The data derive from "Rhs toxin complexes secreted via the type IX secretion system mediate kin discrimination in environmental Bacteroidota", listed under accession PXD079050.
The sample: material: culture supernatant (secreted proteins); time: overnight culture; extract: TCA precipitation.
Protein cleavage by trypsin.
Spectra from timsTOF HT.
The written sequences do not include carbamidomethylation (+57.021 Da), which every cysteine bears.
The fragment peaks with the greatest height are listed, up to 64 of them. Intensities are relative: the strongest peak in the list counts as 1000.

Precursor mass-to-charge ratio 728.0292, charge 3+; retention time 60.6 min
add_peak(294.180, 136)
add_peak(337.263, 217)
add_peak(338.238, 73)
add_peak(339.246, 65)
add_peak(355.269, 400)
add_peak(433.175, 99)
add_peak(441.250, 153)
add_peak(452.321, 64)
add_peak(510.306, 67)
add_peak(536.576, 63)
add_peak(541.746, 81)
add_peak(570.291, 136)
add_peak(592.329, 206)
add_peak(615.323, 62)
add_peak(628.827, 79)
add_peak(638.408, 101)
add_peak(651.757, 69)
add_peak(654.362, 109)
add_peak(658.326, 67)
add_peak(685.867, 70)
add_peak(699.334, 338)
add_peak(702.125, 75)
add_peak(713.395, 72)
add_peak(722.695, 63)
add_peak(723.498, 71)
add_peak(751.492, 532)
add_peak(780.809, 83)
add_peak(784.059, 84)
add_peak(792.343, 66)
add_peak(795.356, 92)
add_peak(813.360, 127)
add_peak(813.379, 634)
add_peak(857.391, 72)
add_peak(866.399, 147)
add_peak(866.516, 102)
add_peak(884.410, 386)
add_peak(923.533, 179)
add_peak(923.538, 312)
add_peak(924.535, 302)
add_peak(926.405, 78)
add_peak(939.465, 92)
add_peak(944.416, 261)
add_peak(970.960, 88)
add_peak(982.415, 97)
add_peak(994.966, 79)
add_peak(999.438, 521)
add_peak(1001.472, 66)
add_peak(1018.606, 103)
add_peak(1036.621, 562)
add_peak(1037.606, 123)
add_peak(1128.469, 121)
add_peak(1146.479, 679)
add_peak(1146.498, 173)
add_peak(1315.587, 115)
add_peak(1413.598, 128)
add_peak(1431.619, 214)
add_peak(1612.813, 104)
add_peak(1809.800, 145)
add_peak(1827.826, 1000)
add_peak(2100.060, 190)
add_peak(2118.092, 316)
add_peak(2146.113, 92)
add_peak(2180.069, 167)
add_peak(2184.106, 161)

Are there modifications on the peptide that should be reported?
Yes, this peptide has oxidation on M10.

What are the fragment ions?
1827.826,y15
1146.479,y9
813.379,y6
1036.621,b9
751.492,b6
999.438,y8
355.269,b3
884.410,y7
699.334,y5
337.263,b3-H2O
1431.619,y12
592.329,b10^2+
923.533,b8
441.250,y3
866.399,y7-H2O
1809.800,y15-H2O
294.180,y2
570.291,y4
1413.598,y12-H2O
1128.469,y9-H2O
1612.813,b14
1018.606,b9-H2O
866.516,b7
638.408,b5
433.175,internal DGLM(ox)
982.415,y8-NH3
795.356,y6-H2O
970.960,y16^2+
338.238,b3-NH3
857.391,y14-NH3^2+
510.306,b9-NH3^2+
452.321,b4

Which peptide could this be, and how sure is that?
KLLPWIDGLM(ox)DANEEFFK
Confidence: 90%

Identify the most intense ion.
What appears at m/z 1827.826 is y15, namely the last 15 residues (PWIDGLMDANEEFFK), charge 1+.

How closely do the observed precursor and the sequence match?
Expected m/z 728.0345; deviation -7.3 ppm.

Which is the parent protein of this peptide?
Fructose-bisphosphate aldolase (D1632_02470, A0A3M7LDN2), residues 111 to 128; it is shared, with other genes numbering 1.